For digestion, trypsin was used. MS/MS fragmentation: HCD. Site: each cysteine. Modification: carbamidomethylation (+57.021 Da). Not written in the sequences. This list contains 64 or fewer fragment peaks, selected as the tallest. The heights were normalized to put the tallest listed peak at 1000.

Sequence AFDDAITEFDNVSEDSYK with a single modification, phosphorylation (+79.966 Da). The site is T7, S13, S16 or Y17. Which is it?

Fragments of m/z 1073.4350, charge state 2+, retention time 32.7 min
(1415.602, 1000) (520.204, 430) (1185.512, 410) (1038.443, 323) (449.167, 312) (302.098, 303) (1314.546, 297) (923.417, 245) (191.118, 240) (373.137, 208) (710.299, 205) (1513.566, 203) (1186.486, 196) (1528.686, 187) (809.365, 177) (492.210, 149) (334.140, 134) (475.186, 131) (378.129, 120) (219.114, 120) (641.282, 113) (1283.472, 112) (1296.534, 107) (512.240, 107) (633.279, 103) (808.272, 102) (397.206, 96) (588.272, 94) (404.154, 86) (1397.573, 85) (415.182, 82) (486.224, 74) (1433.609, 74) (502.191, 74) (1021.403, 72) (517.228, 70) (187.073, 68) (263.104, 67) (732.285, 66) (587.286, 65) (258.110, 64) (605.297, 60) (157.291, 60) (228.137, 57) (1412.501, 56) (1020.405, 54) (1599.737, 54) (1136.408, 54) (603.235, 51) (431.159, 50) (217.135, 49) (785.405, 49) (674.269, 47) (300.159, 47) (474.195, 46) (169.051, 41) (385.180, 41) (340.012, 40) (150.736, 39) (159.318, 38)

There is a fit between y3 at 397.206, y4 at 512.240 and y5 at 641.282 and S13, and none between y3 at 397.206, y4 at 512.240 and y5 at 641.282 and S16. Agreement with y3 at 397.206, y4 at 512.240 and y5 at 641.282 is found for S13 but not for Y17. On the basis of y6 at 808.272, y8 at 1021.403 and y10 at 1283.472, the site that fits is S13, not T7. It is on S13, making the peptide AFDDAITEFDNVS[Phospho]EDSYK.

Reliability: 98%
Fragment ions:
m/z 187.07: internal DA
m/z 191.12: a2
m/z 219.11: b2
m/z 263.10: internal FD
m/z 302.10: internal DDA
m/z 334.14: b3
m/z 378.13: internal FDD
m/z 397.21: y3
m/z 415.18: internal DDAI
m/z 431.16: b4-H2O
m/z 449.17: b4
m/z 492.21: a5
m/z 502.19: b5-H2O
m/z 512.24: y4
m/z 520.20: b5
m/z 633.28: b6
m/z 641.28: y5
m/z 710.30: y6-H3PO4
m/z 808.27: y6
m/z 809.37: y7-H3PO4
m/z 923.42: y8-H3PO4
m/z 1021.40: y8
m/z 1038.44: y9-H3PO4
m/z 1136.41: y9
m/z 1185.51: y10-H3PO4
m/z 1283.47: y10
m/z 1314.55: y11-H3PO4
m/z 1412.50: y11
m/z 1415.60: y12-H3PO4
m/z 1513.57: y12
m/z 1528.69: y13-H3PO4
m/z 1599.74: y14-H3PO4